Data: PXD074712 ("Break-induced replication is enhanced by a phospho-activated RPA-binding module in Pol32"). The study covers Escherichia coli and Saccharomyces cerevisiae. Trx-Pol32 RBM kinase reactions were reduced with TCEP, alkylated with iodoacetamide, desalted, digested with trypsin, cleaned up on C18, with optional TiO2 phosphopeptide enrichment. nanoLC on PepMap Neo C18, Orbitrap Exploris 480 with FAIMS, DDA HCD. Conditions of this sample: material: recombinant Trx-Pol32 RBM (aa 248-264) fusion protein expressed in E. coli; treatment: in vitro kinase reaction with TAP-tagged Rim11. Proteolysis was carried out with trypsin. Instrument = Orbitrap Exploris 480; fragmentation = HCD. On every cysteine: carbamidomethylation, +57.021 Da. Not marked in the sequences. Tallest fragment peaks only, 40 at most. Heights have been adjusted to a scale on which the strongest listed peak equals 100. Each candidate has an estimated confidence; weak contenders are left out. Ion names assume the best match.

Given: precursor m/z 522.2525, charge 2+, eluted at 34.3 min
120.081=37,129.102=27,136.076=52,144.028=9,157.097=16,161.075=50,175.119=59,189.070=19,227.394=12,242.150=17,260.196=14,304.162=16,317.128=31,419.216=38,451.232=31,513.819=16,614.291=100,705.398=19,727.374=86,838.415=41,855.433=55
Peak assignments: 120.081 F immonium, 136.076 Y immonium, 161.075 a2, 175.119 y1, 189.070 b2, 242.150 int. QL, 304.162 y2, 317.128 b3, 419.216 y6-H2O^2+, 451.232 y3, 614.291 y4, 727.374 y5, 838.415 y6-NH3, 855.433 y6
Leading candidate: GMQLYFER (confidence 99%)
Mods: none; Elemental formula: C47H70N12O13S; Matched intensity: 85%; Protein: Aminopeptidase N (pepN, P04825); Position in protein: 403-410